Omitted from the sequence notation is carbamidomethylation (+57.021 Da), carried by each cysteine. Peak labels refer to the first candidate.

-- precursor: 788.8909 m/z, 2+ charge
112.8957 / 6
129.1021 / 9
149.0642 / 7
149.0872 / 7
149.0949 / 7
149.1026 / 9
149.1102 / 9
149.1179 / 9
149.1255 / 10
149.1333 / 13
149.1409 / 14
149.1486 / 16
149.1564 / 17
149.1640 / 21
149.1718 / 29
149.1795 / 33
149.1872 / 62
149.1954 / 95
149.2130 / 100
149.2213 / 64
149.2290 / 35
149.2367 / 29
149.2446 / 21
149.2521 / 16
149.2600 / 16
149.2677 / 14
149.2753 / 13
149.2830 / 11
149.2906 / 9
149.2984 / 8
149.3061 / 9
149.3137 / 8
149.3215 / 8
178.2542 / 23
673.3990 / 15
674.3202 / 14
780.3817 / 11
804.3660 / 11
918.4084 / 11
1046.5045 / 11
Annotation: 674.32 (y11++), 780.38 (precursor-NH3++), 804.37 (y6), 918.41 (y7), 1046.50 (y8)
Proposed sequence: TKSVDKNPCKDRE, probability 90%
Mods: only the fixed ones; Chemical formula: C63H109N21O24S; Calculated monoisotopic mass: 1575.7675 Da; Observed mass: 1575.767 Da; Order not fixed by the main ion series: T1-K2, S3-D5, P8-E13

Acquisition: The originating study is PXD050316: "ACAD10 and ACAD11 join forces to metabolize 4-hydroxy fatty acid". This sample is of Homo sapiens origin. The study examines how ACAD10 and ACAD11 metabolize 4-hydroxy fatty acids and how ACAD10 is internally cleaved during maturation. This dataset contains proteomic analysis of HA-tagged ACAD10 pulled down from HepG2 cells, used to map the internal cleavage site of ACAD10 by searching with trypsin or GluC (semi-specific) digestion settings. The sample: material: cell lysate affinity pull-down; extract: anti-HA pull-down. For digestion, Glu-C was used. Fragmentation: HCD; instrument: Orbitrap Fusion Lumos.